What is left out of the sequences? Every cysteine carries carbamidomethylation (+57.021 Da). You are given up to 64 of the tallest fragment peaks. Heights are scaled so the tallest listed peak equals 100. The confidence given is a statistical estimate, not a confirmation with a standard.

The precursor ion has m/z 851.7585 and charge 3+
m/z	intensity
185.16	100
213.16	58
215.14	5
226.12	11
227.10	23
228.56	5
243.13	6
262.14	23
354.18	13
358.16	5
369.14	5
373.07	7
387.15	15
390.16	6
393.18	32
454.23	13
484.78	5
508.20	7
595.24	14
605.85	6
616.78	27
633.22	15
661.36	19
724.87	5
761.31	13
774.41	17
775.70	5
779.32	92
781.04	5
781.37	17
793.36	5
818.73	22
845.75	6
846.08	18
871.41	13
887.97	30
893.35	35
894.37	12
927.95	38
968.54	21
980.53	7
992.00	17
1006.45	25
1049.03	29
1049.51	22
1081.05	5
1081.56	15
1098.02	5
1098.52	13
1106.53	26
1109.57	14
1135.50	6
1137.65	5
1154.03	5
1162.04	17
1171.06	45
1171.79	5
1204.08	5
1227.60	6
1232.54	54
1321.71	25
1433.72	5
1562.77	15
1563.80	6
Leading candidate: VLEDNKLRPAGQPELNPSSDMDK
P(correct): 0.99
Mods: none
Formula: C107H177N31O39S
Calculated mass: 2552.2541 Da
Mass error: -0.2 ppm
Intensity explained: 83%
Bonds covered: 17 of 22
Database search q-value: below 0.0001
Protein match: Trigger factor (tig, B8GX17)
Position in protein: 78-100
Residues whose order the peaks leave open: P9-Q12, L15-N16, P17-S18
Fragment annotation: 262.14 y2+ | 393.18 y3+ | 508.20 y4+ | 595.24 y5+ | 779.32 y7+ | 390.16 y7++ | 1006.45 y9+ | 1135.50 y10+ | 1232.54 y11+ | 616.78 y11++ | 793.36 y15++ | 871.41 y16++ | 927.95 y17++ | 992.00 y18++ | 1049.03 y19++ | 1106.53 y20++ | 1171.06 y21++ | 781.04 y21+++ | 1227.60 y22++ | 818.73 y22+++ | 213.16 b2+ | 968.54 b8+ | 484.78 b8++ | 1321.71 b12+ | 661.36 b12++ | 774.41 b14++ | 887.97 b16++ | 1081.05 b20++ | 1204.08 b22++ | 761.31 y7-H2O+ | 1098.02 y20-NH3++ | 1162.04 y21-H2O++ | 185.16 a2+ | 845.75 p-H2O+++ | 846.08 p-NH3+++ | 215.14 internal LE-CO | 226.12 internal QP | 227.10 internal PE | 243.13 internal LE | 354.18 internal PAGQ | 387.15 internal PSSD | 454.23 internal PELN | 633.22 internal PSSDMD | 1098.52 y20-NH3++ isotope

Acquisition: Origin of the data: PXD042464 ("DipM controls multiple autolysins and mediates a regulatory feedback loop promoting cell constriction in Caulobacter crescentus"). The sample was taken from Caulobacter vibrioides. The enzyme used for digestion was trypsin. MS/MS on Q Exactive Plus, fragmentation by HCD.